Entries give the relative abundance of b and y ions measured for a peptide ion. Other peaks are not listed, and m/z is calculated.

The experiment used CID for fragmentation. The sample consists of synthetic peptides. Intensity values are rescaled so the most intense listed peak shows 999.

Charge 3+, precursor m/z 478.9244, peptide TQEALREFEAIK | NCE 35
147.113	49 (y1+)
230.114	806 (b2+)
230.642	806 (y4++)
260.197	20 (y2+)
304.176	7 (y5++)
331.234	118 (y3+)
350.193	51 (b6++)
359.156	127 (b3+)
368.697	3 (y6++)
414.714	24 (b7++)
430.193	44 (b4+)
460.277	110 (y4+)
488.248	20 (b8++)
538.809	699 (y9++)
543.277	31 (b5+)
552.770	52 (b9++)
588.288	107 (b10++)
607.345	48 (y5+)
644.830	29 (b11++)
667.359	999 (y11++)
699.378	7 (b6+)
736.388	51 (y6+)
828.421	10 (b7+)
892.489	1 (y7+)
975.489	3 (b8+)
1005.573	1 (y8+)
1076.610	1 (y9+)
1104.532	4 (b9+)
1175.569	27 (b10+)

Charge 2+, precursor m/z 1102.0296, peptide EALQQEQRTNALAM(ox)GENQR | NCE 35
417.220	511 (y3+)
442.230	11 (b4+)
503.243	12 (y9++)
546.263	34 (y4+)
560.264	32 (y10++)
570.288	39 (b5+)
603.284	182 (y5+)
635.313	44 (b11++)
691.855	3 (b12++)
699.331	48 (b6+)
727.373	18 (b13++)
750.320	71 (y6+)
752.868	339 (y13++)
817.389	68 (y14++)
821.357	173 (y7+)
827.389	46 (b7+)
829.402	4 (b15++)
893.923	23 (b16++)
934.441	128 (y8+)
945.448	72 (y16++)
983.490	268 (b8+)
1001.990	110 (y17++)
1014.974	24 (b18++)
1084.538	999 (b9+)
1119.521	73 (y10+)
1198.581	156 (b10+)
1220.569	181 (y11+)
1269.618	145 (b11+)
1376.670	7 (y12+)
1382.702	246 (b12+)
1453.739	144 (b13+)
1504.729	33 (y13+)
1600.775	69 (b14+)
1657.796	15 (b15+)
1786.839	159 (b16+)
1900.882	12 (b17+)

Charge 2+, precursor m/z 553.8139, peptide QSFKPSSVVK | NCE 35
147.113	1 (y1+)
216.098	38 (b2+)
246.181	89 (y2+)
260.160	4 (y5++)
345.250	75 (y3+)
363.166	64 (b3+)
372.734	36 (y7++)
431.227	28 (b8++)
432.282	34 (y4+)
446.269	66 (y8++)
480.761	101 (b9++)
489.785	180 (y9++)
491.261	37 (b4+)
519.314	41 (y5+)
588.314	5 (b5+)
616.366	999 (y6+)
675.346	7 (b6+)
744.461	167 (y7+)
762.378	7 (b7+)
861.446	94 (b8+)
891.530	250 (y8+)
960.515	392 (b9+)
978.562	35 (y9+)

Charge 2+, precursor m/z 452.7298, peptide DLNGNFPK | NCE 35
147.113	36 (y1+)
229.118	359 (b2+)
244.166	138 (y2+)
253.142	2 (y4++)
281.653	2 (y5++)
338.674	82 (y6++)
343.161	68 (b3+)
391.234	133 (y3+)
400.183	91 (b4+)
505.277	34 (y4+)
514.226	65 (b5+)
562.298	261 (y5+)
661.294	105 (b6+)
676.341	999 (y6+)
758.347	30 (b7+)

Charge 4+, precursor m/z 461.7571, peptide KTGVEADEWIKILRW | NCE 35
144.089	1 (b3++)
181.103	1 (y2++)
193.624	8 (b4++)
205.097	11 (y1+)
230.150	19 (b2+)
237.645	2 (y3++)
239.159	2 (y5+++)
258.145	133 (b5++)
287.171	31 (b3+)
293.663	82 (b6++)
294.187	82 (y4++)
338.880	12 (y7+++)
351.177	31 (b7++)
358.234	39 (y5++)
361.198	18 (y2+)
386.240	289 (b4+)
414.776	33 (y6++)
415.698	37 (b8++)
420.236	109 (y9+++)
474.282	34 (y3+)
495.277	6 (b13+++)
507.816	119 (y7++)
515.282	208 (b5+)
538.959	6 (y13+++)
547.310	9 (b14+++)
565.280	11 (b10++)
572.337	113 (y8++)
586.320	28 (b6+)
587.366	34 (y4+)
629.851	574 (y9++)
665.369	999 (y10++)
685.869	6 (b12++)
701.346	7 (b7+)
715.461	1 (y5+)
729.891	83 (y11++)
742.411	1 (b13++)
779.425	1 (y12++)
820.462	1 (b14++)
828.545	1 (y6+)
830.389	2 (b8+)
858.459	1 (y14++)
1016.468	1 (b9+)
1129.552	1 (b10+)
1257.647	1 (b11+)

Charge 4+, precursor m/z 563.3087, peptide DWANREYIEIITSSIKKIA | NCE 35
166.121	10 (y3++)
203.139	78 (y2+)
230.168	33 (y4++)
249.497	31 (y7+++)
283.180	9 (y8+++)
302.114	426 (b2+)
320.874	29 (y9+++)
322.151	45 (b5++)
330.226	60 (y6++)
331.234	102 (y3+)
358.569	76 (y10+++)
373.151	68 (b3+)
386.672	53 (b6++)
401.583	54 (y11+++)
424.266	211 (y8++)
439.278	240 (y12+++)
459.329	138 (y4+)
468.204	359 (b7++)
480.808	430 (y9++)
487.194	149 (b4+)
524.746	889 (b8++)
536.647	281 (y14+++)
537.350	999 (y10++)
572.413	192 (y5+)
588.680	110 (y15+++)
589.267	312 (b9++)
601.871	820 (y11++)
626.695	539 (y16+++)
640.667	51 (b16+++)
643.295	92 (b5+)
645.809	194 (b10++)
658.413	704 (y12++)
659.445	189 (y6+)
683.365	126 (b17+++)
702.351	115 (b11++)
712.400	102 (y18+++)
739.945	204 (y13++)
746.477	73 (y7+)
752.875	88 (b12++)
772.337	92 (b6+)
796.391	112 (b13++)
804.466	58 (y14++)
847.525	34 (y8+)
882.517	43 (y15++)
896.449	19 (b15++)
935.401	146 (b7+)
939.538	134 (y16++)
960.497	19 (b16++)
960.609	19 (y9+)
1024.544	10 (b17++)
1048.485	56 (b8+)
1073.693	2 (y10+)
1177.527	39 (b9+)
1290.611	3 (b10+)

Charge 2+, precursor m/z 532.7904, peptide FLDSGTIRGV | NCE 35
175.108	16 (y2+)
261.160	319 (b2+)
273.174	1 (y5++)
331.209	109 (y3+)
345.201	2 (y7++)
376.187	200 (b3+)
402.714	19 (y8++)
444.293	113 (y4+)
445.740	92 (b8++)
459.256	32 (y9++)
463.219	102 (b4+)
474.251	94 (b9++)
520.240	54 (b5+)
545.341	124 (y5+)
602.362	268 (y6+)
621.288	40 (b6+)
689.394	275 (y7+)
734.372	29 (b7+)
804.421	999 (y8+)
890.473	67 (b8+)
917.505	30 (y9+)
947.495	9 (b9+)

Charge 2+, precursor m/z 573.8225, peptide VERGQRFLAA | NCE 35
161.092	2 (y2+)
229.118	33 (b2+)
274.176	10 (y3+)
285.653	5 (b5++)
289.176	2 (y5++)
353.206	5 (y6++)
363.704	197 (b6++)
385.219	96 (b3+)
437.238	80 (b7++)
442.241	41 (b4+)
459.767	999 (y8++)
493.780	170 (b8++)
524.288	46 (y9++)
529.299	396 (b9++)
577.346	7 (y5+)
705.404	30 (y6+)
726.401	26 (b6+)
762.426	304 (y7+)
873.469	2 (b7+)
918.527	5 (y8+)
986.553	6 (b8+)
1057.590	1 (b9+)

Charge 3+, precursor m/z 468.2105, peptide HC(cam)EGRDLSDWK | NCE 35
147.113	5 (y1+)
167.100	1 (y2++)
214.073	1 (b3++)
268.129	1 (y4++)
298.097	39 (b2+)
320.635	2 (b5++)
324.671	1 (y5++)
333.192	264 (y2+)
378.148	13 (b6++)
427.139	12 (b3+)
434.690	8 (b7++)
448.219	2 (y3+)
460.235	1 (y7++)
478.206	5 (b8++)
484.161	1 (b4+)
488.746	21 (y8++)
535.720	999 (b9++)
553.267	13 (y9++)
628.759	37 (b10++)
633.283	32 (y10++)
640.262	1 (b5+)
648.335	3 (y5+)
755.289	2 (b6+)
763.362	1 (y6+)
919.463	1 (y7+)
955.405	1 (b8+)
976.485	1 (y8+)
1070.432	1 (b9+)